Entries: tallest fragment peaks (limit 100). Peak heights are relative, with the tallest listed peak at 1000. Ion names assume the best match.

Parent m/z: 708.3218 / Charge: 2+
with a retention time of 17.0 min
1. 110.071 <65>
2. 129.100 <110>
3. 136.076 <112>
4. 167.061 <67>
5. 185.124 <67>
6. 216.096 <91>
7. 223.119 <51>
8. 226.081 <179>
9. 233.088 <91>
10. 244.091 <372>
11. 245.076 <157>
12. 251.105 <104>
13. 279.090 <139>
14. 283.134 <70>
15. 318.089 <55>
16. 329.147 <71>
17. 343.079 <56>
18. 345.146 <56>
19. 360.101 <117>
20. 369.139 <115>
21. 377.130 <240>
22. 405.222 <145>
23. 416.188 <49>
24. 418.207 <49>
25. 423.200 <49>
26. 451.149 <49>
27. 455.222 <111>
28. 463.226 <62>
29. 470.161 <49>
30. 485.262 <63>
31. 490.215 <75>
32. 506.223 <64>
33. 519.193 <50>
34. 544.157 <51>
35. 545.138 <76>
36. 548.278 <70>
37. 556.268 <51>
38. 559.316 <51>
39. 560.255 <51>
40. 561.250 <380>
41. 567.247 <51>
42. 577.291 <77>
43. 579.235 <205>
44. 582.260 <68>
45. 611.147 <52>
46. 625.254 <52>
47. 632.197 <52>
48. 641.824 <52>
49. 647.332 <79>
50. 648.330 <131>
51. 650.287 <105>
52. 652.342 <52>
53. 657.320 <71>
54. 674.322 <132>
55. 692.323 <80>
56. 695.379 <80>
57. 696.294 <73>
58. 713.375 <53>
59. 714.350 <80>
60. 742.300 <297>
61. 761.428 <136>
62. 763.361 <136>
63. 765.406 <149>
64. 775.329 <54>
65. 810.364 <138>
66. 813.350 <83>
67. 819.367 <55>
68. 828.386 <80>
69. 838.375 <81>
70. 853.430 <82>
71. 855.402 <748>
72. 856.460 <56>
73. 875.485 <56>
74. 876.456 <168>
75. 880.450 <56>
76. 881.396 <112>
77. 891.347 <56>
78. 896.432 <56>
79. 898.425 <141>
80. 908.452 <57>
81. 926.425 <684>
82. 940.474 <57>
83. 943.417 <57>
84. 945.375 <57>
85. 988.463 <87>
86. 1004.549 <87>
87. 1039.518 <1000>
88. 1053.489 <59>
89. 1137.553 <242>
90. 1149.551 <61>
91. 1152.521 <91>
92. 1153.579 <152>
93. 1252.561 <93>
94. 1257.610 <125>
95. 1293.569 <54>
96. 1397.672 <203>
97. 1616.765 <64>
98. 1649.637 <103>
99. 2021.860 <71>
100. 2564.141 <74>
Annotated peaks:
1039.52	b9
855.40	b7
926.43	b8
561.25	y5
244.09	internal NE
742.30	b6
1137.55	y10
377.13	y3
579.24	b5
226.08	internal NE-H2O
245.08	y2-H2O
1153.58	b10
898.43	a8
279.09	b2
674.32	y6
360.10	y3-NH3
136.08	immonium Y
251.11	a2
1252.56	y11
216.10	internal NE-CO
838.38	b7-NH3
577.29	b10 2+
490.22	y4
657.32	y6-NH3
463.23	internal DYIA
819.37	y7-H2O
641.82	b11 2+
560.26	y10-H2O 2+
Candidate peptides:
1. YDGKDYIALNED - likely, 65%
2. YDGKDYLALNED - unlikely, 30%
The sequence fits with Ile and with Leu.
Neutral mass: 1414.629 Da

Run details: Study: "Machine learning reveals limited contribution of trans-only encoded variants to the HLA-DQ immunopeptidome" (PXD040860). Sampled organism(s): Homo sapiens. The sample: run type: fraction series; strain: IHW09023; material: HLA-homozygous B lymphoblastoid cells; medium: RPMI with 15% fetal bovine serum and sodium pyruvate; extract: HLA-DQ-bound peptides (SPVL3 antibody affinity eluate); fraction: RP-HPLC fraction 19. The peptides under study were measured in the absence of a protease digestion step. MS used: TripleTOF 5600.